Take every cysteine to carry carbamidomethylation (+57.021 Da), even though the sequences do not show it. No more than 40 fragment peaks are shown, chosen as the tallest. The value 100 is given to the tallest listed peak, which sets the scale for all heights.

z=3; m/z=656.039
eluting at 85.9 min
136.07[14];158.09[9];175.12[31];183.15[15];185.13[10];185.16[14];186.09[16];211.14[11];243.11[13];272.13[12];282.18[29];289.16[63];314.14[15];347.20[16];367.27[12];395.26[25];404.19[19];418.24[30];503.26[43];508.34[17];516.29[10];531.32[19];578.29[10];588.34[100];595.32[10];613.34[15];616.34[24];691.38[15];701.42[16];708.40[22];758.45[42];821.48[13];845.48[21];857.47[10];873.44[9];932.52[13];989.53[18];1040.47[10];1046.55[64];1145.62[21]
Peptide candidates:
  ANQPLALIVGGSSGIGLATAR (prob. 0.99)
Elemental formula: C85H148N26O27
Cleavages seen: 16 of 20
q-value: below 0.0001
Protein match: Putative 3-oxoacyl-(Acyl-carrier-protein) reductase (NITMOv2_4239, A0A0K2GI21)
Organism: Nitrospira moscoviensis
Precursor neutral mass: 1965.095 Da
Annotated peaks: 175.12: y1, 347.20: y3, 418.24: y4, 531.32: y5, 588.34: y6, 701.42: y7, 758.45: y8, 845.48: y9, 932.52: y10, 989.53: y11, 1046.55: y12, 1145.62: y13, 186.09: b2, 314.14: b3, 595.32: b6, 708.40: b7, 821.48: b8, 578.29: b6-NH3, 691.38: b7-NH3, 158.09: a2, 183.15: internal PL-CO, 185.13: internal LA, 211.14: internal PL, 243.11: internal NQ, 282.18: internal PLA, 395.26: internal PLAL, 508.34: internal PLALI
Probably co-isolated: VPGEFKDETIKQYVIEQLVDNR, charge 4, m/z 655.84; its peaks: 289.16: y2, 404.19: y3, 503.26: y4, 616.34: y5, 873.44: y7

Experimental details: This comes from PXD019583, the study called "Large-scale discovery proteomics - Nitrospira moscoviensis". Sampled organism(s): Nitrospira moscoviensis. The sample: run type: fraction series; strain: M-1; genome: NZ_CP011801.1; material: cells; medium: NOB mineral salts medium with nitrite; setting: membrane bioreactor, steady state; extract: soluble protein fraction, high pH reversed-phase fractionated; fraction: high pH fraction 8. Peptides were produced with trypsin as the protease. Spectrometer: Q Exactive.